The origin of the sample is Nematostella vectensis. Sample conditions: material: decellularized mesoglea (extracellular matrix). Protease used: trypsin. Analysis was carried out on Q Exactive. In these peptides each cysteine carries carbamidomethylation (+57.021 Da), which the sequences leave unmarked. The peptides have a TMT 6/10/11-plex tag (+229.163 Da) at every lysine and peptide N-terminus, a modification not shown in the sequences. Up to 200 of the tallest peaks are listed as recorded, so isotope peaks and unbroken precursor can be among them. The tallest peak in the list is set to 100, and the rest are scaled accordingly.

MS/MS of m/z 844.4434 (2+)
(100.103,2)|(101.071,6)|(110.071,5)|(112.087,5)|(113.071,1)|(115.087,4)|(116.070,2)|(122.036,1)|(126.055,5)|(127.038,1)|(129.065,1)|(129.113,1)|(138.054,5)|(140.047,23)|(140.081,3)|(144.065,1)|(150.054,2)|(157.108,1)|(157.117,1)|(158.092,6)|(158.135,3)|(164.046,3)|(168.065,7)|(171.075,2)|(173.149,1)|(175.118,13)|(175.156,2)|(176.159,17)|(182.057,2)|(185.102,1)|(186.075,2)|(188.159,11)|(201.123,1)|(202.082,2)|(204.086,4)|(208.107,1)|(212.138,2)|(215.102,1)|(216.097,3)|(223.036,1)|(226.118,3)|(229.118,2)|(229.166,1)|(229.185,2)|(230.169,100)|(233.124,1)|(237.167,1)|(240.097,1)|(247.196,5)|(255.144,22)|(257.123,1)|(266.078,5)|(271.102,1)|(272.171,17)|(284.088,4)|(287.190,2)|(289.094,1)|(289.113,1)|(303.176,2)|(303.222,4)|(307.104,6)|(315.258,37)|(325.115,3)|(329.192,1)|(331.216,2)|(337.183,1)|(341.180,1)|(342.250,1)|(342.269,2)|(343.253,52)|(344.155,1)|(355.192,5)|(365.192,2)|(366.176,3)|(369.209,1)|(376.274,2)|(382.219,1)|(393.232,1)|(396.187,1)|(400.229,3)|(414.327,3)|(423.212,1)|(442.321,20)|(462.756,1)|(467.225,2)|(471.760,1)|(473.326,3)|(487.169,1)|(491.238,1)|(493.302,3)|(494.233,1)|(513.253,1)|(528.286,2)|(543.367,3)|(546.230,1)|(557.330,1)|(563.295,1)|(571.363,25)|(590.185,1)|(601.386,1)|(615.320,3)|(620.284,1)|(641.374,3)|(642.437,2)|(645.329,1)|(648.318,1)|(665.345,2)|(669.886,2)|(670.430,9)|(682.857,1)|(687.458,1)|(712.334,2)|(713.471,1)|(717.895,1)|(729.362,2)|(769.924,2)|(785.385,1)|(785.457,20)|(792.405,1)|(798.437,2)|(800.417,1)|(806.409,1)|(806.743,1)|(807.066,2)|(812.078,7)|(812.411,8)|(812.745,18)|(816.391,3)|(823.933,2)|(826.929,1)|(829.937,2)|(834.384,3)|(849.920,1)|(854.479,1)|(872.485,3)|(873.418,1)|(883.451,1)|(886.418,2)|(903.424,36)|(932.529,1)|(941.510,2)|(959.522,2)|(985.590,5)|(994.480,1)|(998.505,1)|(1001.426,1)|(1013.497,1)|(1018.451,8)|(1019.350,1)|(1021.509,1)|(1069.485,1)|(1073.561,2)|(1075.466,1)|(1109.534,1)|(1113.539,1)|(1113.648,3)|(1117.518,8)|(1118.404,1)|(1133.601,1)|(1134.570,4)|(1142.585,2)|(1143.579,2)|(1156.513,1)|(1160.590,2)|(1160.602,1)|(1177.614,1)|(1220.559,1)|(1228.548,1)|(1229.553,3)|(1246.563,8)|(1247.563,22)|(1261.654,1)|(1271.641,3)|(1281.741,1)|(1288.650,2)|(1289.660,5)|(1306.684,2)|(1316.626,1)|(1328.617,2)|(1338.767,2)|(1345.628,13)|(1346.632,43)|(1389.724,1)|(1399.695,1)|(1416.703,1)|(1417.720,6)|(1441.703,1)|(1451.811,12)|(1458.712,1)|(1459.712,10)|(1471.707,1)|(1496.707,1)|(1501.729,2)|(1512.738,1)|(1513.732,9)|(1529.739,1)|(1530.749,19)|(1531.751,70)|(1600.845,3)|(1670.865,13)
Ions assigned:
- y1 +R, 175.118
- y2 +P, 272.171
- y3 +Q, 400.229
- y4 +Q, 528.286
- y5 +S, 615.320
- y6 +N, 729.362
- y7 +S, 816.391
- y8 +S, 903.424
- y9 +D, 1018.451
- y10 +V, 1117.518
- y11 +E, 1246.563
- y12 +V, 1345.628
- b1 +I, 343.253
- b2 +V, 442.321
- b3 +E, 571.363
- b4 +V, 670.430
- b5 +D, 785.457
- b6 +S, 872.485
- b7 +S, 959.522
- b8 +N, 1073.561
- b9 +S, 1160.590
- b10 +Q, 1288.650
- b11 +Q, 1416.703
- y1-H2O, 157.108
- y1-NH3, 158.092
- y2-NH3, 255.144
- y3-H2O, 382.219
- y6-NH3, 712.334
- y9-NH3, 1001.426
- y11-H2O, 1228.548
- b6-H2O, 854.479
- b7-H2O, 941.510
- b9-H2O, 1142.585
- b11-NH3, 1399.695
- a1, 315.258
- a2, 414.327
- a3, 543.367
- a4, 642.437
- int SSN-H2O, 271.102
- int SSN, 289.113
- int SQQ, 344.155
- immonium Q, 101.071
- immonium R-NH3, 112.087
- immonium R, 129.113
- intact tag, 230.169
- b9-H2O M+1, 1143.579
Top hit: IVEVDSSNSQQPR
Confidence in the match: 99%
Runners-up: none
Calculated monoisotopic mass: 1686.8740 Da
Error: -1.0 ppm
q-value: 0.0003
Protein match: Tudor domain-containing protein (NEMVEDRAFT_v1g247841, A7SWQ8)
Protein positions: 129-141
Protein's organism: Nematostella vectensis
Order not shown by the fragments: none